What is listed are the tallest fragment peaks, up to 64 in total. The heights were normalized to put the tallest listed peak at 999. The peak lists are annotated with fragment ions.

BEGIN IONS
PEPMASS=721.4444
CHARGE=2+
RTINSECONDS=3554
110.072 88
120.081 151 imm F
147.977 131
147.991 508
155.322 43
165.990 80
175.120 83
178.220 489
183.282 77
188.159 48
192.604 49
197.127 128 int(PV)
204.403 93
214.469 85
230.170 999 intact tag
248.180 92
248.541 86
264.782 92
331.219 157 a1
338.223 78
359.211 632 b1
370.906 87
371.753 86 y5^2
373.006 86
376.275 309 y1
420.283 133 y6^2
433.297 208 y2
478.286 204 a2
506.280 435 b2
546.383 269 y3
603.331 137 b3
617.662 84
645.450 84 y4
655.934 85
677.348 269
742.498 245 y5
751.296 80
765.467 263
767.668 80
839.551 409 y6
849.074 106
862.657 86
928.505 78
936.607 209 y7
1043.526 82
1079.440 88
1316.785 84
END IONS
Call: [TMT6plex]-EFPPPVLGK[TMT6plex]
Confidence in the match: 0.99
Modifications: a TMT 6/10/11-plex tag on the N-terminus and a TMT 6/10/11-plex tag on K9; Molecular formula: C64[13C]8H114N12[15N]2O16; Theoretical neutral mass: 1440.8746 Da; Precursor neutral mass: 1440.874 Da

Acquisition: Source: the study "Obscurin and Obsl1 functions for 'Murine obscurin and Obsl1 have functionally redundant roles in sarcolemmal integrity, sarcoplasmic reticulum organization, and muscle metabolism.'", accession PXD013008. Taxon: Mus musculus. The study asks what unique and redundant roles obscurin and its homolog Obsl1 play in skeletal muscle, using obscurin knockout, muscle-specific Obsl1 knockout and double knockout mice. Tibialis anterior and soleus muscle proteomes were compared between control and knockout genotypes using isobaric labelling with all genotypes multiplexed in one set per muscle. Sample details: run type: fraction series; material: tibialis anterior muscle. Cleaved with trypsin. Fragment spectra were generated by HCD and measured on LTQ Orbitrap Elite.